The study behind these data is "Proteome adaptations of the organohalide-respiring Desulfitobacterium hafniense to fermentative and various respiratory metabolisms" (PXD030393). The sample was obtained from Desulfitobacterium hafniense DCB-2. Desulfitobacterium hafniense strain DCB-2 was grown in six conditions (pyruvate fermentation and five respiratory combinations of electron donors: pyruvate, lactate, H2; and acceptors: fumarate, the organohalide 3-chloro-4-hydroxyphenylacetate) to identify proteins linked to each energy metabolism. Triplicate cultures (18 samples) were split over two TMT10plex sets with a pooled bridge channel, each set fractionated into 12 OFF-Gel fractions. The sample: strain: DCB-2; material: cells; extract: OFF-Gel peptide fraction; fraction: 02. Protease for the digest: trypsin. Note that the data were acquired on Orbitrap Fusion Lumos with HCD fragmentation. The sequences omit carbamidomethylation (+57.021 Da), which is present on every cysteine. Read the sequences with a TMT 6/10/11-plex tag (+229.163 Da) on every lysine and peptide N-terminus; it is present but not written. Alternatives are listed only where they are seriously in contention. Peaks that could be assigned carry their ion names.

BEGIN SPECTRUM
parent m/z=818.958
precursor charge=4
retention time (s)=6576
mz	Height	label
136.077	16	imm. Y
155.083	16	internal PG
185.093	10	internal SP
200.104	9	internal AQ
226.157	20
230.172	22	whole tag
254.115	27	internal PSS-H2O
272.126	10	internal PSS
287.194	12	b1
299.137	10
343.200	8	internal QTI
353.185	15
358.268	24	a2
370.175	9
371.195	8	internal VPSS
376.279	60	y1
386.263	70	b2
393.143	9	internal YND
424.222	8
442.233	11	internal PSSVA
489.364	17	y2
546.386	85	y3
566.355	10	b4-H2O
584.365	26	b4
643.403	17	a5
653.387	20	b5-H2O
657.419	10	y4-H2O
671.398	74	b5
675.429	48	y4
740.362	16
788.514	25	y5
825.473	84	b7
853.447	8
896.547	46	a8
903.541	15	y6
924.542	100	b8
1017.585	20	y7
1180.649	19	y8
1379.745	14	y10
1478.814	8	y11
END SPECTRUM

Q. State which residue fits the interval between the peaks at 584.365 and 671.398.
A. Difference 87.033, in line with serine (S) (residue mass 87.032).

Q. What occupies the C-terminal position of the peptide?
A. The residue is lysine (K).

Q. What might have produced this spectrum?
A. GVPTSPGVPSSVASQTIVAQYNDLEGLK - confident